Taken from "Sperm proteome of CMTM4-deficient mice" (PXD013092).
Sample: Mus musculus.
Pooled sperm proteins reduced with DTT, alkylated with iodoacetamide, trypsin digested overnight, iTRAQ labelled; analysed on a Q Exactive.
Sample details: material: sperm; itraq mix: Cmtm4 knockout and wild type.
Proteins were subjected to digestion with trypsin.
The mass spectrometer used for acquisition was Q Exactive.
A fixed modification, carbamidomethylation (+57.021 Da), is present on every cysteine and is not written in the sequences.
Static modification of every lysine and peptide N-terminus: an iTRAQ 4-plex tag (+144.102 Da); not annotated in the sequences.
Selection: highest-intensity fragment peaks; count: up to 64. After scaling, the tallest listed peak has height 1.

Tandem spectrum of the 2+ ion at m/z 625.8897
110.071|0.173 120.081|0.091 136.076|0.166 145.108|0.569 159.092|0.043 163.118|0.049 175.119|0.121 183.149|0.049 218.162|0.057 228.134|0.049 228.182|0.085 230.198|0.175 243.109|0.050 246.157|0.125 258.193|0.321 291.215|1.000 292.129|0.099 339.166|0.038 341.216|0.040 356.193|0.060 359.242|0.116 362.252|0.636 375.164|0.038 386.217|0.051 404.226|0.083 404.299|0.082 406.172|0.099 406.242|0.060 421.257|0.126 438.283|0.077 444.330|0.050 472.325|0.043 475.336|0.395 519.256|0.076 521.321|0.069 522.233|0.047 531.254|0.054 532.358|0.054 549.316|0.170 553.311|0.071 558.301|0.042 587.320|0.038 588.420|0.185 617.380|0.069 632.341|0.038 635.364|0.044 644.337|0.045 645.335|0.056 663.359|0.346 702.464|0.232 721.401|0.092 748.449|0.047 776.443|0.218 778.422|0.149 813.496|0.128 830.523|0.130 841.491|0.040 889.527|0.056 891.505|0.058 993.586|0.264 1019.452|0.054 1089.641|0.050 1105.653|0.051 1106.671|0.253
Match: LYQNLLAK [confident, 99%]
Theoretical neutral mass: 1249.7638 Da
Mass error: +0.8 ppm
Share of listed intensity explained: 69%
Bonds covered: 7 of 7
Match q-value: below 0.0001
Protein match: Dynein axonemal heavy chain 17 (Dnah17, Q69Z23)
Location: 3010-3017
Species: Mus musculus
Peak identities:
110.071|0.173(?) 120.081|0.091(?) 136.076|0.166(Y immonium) 145.108|0.569(tag ion) 159.092|0.043(?) 163.118|0.049(?) 175.119|0.121(?) 183.149|0.049(?) 218.162|0.057(?) 228.134|0.049(int NL) 228.182|0.085(?) 230.198|0.175(a1) 243.109|0.050(int QN) 246.157|0.125(?) 258.193|0.321(b1) 291.215|1.000(y1) 292.129|0.099(int YQ) 339.166|0.038(?) 341.216|0.040(int NLL) 356.193|0.060(int QNL) 359.242|0.116(?) 362.252|0.636(y2) 375.164|0.038(?) 386.217|0.051(?) 404.226|0.083(?) 404.299|0.082(?) 406.172|0.099(int YQN) 406.242|0.060(?) 421.257|0.126(b2) 438.283|0.077(?) 444.330|0.050(?) 472.325|0.043(?) 475.336|0.395(y3) 519.256|0.076(int YQNL) 521.321|0.069(a3) 522.233|0.047(?) 531.254|0.054(?) 532.358|0.054(?) 549.316|0.170(b3) 553.311|0.071(?) 558.301|0.042(?) 587.320|0.038(?) 588.420|0.185(y4) 617.380|0.069(parent-NH3^2) 632.341|0.038(?) 635.364|0.044(a4) 644.337|0.045(?) 645.335|0.056(?) 663.359|0.346(b4) 702.464|0.232(y5) 721.401|0.092(?) 748.449|0.047(a5) 776.443|0.218(b5) 778.422|0.149(?) 813.496|0.128(y6-NH3) 830.523|0.130(y6) 841.491|0.040(?) 889.527|0.056(b6) 891.505|0.058(?) 993.586|0.264(y7) 1019.452|0.054(?) 1089.641|0.050(?) 1105.653|0.051(?) 1106.671|0.253(?)